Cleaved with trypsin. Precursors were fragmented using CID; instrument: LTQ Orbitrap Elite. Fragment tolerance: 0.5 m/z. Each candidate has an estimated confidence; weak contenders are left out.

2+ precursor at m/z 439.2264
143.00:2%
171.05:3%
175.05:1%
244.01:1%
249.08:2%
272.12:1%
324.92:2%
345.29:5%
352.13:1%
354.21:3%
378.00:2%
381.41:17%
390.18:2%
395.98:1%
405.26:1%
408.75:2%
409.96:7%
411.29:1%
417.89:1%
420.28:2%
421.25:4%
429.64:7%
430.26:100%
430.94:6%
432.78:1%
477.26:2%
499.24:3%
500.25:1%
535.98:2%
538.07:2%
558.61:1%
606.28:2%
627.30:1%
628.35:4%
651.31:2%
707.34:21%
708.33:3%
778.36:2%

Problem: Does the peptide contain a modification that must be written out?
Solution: No, nothing to report.

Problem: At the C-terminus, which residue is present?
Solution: K = lysine.

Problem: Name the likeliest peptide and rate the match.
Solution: VATEGWSK - confident

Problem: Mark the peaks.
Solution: 171.05 b(2), 345.29 y(6)-H2O 2+, 354.21 y(6) 2+, 430.26 prec-H2O 2+, 606.28 y(5), 707.34 y(6), 708.33 y(6) isotope, 778.36 y(7)

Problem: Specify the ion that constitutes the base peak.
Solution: The identity of the m/z 430.26 peak is prec-H2O 2+: the whole peptide after loss of water.